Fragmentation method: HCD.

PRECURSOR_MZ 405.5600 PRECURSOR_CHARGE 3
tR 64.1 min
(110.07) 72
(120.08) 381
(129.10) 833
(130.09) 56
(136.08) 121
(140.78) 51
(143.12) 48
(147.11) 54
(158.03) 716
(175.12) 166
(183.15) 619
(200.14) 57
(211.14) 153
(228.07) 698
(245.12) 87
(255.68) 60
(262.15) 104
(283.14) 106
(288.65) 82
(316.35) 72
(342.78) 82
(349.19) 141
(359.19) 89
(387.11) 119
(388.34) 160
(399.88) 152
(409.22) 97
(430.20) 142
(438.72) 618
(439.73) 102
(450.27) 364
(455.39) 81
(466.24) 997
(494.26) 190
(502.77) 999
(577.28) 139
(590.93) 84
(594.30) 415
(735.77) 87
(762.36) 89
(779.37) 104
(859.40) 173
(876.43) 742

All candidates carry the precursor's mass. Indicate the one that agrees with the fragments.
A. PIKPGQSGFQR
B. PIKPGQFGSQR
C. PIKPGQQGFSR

C

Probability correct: 0.99
Fragment ions: {"502.77": "y9²⁺", "466.24": "y4", "876.43": "y8", "183.15": "a2", "438.72": "y8²⁺", "594.30": "y5", "120.08": "imm(F)", "494.26": "y9-NH3²⁺", "859.40": "y8-NH3", "175.12": "y1", "211.14": "b2", "399.88": "parent-NH3³⁺", "430.20": "y8-NH3²⁺", "577.28": "y5-NH3", "283.14": "int(PGQ)", "262.15": "y2", "779.37": "y7", "409.22": "y3", "762.36": "y7-NH3", "245.12": "y2-NH3", "288.65": "y5-H2O²⁺"}